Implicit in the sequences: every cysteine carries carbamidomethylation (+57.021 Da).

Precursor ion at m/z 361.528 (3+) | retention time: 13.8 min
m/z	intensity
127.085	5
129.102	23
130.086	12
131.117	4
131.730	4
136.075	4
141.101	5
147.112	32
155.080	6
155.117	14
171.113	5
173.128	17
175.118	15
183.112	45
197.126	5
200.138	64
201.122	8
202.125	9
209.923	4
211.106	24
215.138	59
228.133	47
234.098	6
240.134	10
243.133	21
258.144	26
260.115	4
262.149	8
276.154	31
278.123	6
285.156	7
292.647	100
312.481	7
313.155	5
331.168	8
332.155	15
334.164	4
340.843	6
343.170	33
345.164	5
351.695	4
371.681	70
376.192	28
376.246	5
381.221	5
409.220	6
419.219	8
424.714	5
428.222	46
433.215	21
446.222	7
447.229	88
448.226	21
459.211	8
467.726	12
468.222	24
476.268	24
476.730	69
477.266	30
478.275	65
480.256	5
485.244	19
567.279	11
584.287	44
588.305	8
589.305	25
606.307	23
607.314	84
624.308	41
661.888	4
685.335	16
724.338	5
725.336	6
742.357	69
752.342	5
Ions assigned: 171.113 [internal-LG] | 175.118 [y1] | 200.138 [a2] | 211.106 [b2-NH3] | 228.133 [b2] | 262.149 [y2] | 285.156 [internal-NLG] | 292.647 [y5++] | 334.164 [y6-H2O++] | 343.170 [y6++] | 371.681 [y7++] | 376.192 [y3] | 409.220 [internal-LGTH] | 419.219 [y8-H2O++] | 428.222 [y8++] | 446.222 [b9-NH3++] | 447.229 [y4] | 476.730 [y9-NH3++] | 485.244 [y9++] | 584.287 [y5] | 685.335 [y6] | 724.338 [y7-H2O] | 742.357 [y7]
Peptide: LNLGTHANSR [very strong, 99%]
Mods: none | Explained intensity: 48% | Bonds covered: 9 of 9 | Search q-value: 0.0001 | From protein: ABC transporter domain-containing protein (abcf-3, Q20306) | Residues: 516-525 | Organism: Caenorhabditis elegans | Precursor neutral mass: 1081.562 Da

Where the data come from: The sample under study is from Caenorhabditis elegans. The sample: material: embryos; treatment: heat stress (26 °C); extract: GFP-Trap immunoprecipitation. Enzyme used for proteolysis: trypsin. How were the spectra acquired? On Orbitrap Exploris 480, using HCD.